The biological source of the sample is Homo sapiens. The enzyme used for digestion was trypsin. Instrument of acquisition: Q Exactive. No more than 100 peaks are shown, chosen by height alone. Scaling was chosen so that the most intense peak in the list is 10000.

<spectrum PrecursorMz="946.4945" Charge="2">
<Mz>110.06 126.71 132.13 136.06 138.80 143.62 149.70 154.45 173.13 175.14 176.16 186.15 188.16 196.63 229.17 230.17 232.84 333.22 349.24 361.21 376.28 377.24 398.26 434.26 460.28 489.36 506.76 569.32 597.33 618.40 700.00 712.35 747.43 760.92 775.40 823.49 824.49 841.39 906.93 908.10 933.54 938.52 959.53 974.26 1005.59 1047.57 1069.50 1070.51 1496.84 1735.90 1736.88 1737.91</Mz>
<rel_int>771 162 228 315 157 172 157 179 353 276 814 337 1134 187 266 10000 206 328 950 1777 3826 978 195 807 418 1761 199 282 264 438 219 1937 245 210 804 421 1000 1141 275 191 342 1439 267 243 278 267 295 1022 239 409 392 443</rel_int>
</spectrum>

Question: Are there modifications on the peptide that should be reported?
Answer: Yes - a TMT 6/10/11-plex tag on the N-terminus and a TMT 6/10/11-plex tag on K12.

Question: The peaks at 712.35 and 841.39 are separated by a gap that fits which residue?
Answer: The step is 129.04; glutamate (E) has residue mass 129.04 and matches it.

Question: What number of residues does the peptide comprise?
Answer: 12 residues long.

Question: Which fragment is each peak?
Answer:
m/z 376.28: y1
m/z 489.36: y2
m/z 823.49: y5
m/z 938.52: y6
m/z 377.24: b1
m/z 434.26: b2
m/z 597.33: b3
m/z 712.35: b4
m/z 841.39: b5
m/z 1069.50: b7
m/z 349.24: a1
m/z 569.32: a3
m/z 230.17: tag ion

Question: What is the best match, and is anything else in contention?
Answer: (tmt)-FGYDEIDNGYLK(tmt)
Probability: 99%